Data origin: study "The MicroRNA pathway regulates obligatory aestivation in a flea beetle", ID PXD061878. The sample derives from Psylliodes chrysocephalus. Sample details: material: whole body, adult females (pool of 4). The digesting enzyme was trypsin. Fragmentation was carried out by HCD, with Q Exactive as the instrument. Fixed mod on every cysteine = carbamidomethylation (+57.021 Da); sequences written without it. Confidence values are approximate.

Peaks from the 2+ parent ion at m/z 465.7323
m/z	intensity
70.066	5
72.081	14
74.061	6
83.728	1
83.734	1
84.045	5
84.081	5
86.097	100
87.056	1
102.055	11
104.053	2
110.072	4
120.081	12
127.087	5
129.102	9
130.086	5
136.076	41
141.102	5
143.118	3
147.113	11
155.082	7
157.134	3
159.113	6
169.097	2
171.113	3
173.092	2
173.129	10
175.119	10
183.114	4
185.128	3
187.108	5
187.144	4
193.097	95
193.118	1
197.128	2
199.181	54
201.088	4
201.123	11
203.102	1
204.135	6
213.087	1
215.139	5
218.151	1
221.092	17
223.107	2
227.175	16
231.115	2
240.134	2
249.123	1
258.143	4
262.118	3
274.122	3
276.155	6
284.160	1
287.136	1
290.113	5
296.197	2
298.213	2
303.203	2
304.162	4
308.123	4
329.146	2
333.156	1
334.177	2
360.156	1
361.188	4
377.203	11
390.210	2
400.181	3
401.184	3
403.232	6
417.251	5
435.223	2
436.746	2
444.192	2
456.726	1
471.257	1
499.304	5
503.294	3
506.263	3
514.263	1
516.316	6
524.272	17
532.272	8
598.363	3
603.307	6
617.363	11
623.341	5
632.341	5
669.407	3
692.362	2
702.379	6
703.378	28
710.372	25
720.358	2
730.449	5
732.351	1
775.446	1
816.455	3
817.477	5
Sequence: GYSVFTEK (confident, 99%)
Modifications: none; Molecular formula: C43H63N9O14; Intensity explained: 41%; Bond coverage: 6 of 7; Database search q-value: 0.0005; Protein: Uncharacterized protein (PSYICH_LOCUS15751, A0A9P0GH83); Stretches of unproven order: G1-Y2
Peak annotations: 72.081 = V immonium, 74.061 = T immonium, 84.045 = E-H2O immonium, 84.081 = K-NH3 immonium, 102.055 = E immonium, 120.081 = F immonium, 129.102 = y1-H2O, 130.086 = y1-NH3, 136.076 = Y immonium, 147.113 = y1, 193.097 = a2, 221.092 = b2, 258.143 = y2-H2O, 276.155 = y2, 290.113 = b3-H2O, 308.123 = b3, 334.177 = internal SVF, 377.203 = y3, 435.223 = internal SVFT, 456.726 = precursor-H2O 2+, 506.263 = y4-H2O, 524.272 = y4, 623.341 = y5, 692.362 = y6-H2O, 710.372 = y6
Probable co-eluting peptide: LIAVNDVGK, charge 2, m/z 464.78; its peaks: 204.135 = y2, 227.175 = b2, 298.213 = b3, 303.203 = y3, 532.272 = y5, 702.379 = y7